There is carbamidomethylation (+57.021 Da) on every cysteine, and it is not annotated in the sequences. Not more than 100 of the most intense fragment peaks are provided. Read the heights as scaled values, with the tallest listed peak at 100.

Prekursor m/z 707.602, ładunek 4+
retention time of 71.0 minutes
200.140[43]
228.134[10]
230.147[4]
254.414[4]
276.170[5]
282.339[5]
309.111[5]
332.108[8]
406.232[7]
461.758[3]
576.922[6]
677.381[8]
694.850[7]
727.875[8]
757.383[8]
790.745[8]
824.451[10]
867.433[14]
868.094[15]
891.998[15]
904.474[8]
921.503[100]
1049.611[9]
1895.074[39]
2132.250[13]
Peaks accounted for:
m/z 406.232: y4
m/z 677.381: y7 +GTI
m/z 824.451: y8 +F
m/z 921.503: y9 +P
m/z 1049.611: y10 +K
m/z 727.875: y13++ +EEF
m/z 790.745: y21+++
m/z 867.433: y23+++ +DD
m/z 228.134: b2 +NL
m/z 904.474: y9-NH3
m/z 200.140: a2
m/z 276.170: int(FK)
m/z 332.108: int(DDT)
Leading candidate: NLDDTIDSEKLEEEFKPFGTITSAK [highly likely]
PTMs: none
Theoretical neutral mass: 2826.3811 Da
Explained intensity: 65%
Cleavages seen: 8 of 24
Protein match: Polyadenylate-binding protein, cytoplasmic and nuclear (PAB1, Q5AI15)
Location: 342-366
Residues whose order the peaks leave open: N1-L2, T5-E12, E13-F15, G19-I21, T22-K25

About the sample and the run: The sample was prepared from Candida albicans. Experimental condition: strain: T0; genotype: wild type; material: cells; medium: YPD; time: exponential phase (OD 1.0-1.5). Proteins were subjected to digestion with trypsin. Spectrometer: Q Exactive.